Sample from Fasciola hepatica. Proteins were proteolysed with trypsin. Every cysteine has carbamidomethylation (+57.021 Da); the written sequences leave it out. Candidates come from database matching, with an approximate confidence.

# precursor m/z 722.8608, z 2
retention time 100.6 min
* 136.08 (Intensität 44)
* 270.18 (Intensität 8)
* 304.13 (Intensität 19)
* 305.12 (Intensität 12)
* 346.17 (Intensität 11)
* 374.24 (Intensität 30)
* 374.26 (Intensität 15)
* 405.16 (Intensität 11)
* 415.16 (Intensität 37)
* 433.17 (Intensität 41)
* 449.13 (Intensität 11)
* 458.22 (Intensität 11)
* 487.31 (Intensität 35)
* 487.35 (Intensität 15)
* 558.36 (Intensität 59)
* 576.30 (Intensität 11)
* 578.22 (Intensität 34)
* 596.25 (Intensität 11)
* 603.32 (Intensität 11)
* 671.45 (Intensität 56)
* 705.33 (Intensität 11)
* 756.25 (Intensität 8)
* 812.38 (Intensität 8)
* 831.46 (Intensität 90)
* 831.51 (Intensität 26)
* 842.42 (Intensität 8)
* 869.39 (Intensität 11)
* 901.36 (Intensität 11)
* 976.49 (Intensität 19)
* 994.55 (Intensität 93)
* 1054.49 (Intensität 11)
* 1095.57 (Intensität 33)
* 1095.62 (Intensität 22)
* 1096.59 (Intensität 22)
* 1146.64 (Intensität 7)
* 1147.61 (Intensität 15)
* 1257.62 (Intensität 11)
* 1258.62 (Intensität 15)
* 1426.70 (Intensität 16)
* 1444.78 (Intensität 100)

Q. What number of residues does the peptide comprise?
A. Residue count: 12.

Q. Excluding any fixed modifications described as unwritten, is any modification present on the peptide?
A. No, none to report.

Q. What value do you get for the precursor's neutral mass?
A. Multiplying (m/z − 1.00728) by 2 gives a neutral mass of 1443.707 Da.

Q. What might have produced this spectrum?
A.
  EGYTYCLALNLK - 0.99

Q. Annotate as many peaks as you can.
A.
imm(Y): 136.08
y(3): 374.24
b(4)-H2O: 433.17
y(5): 558.36
y(6): 671.45
b(6)-H2O: 756.25
y(7): 831.46
y(8): 994.55
y(9): 1095.57

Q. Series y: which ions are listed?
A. y3, y5, y6, y7, y8 and y9.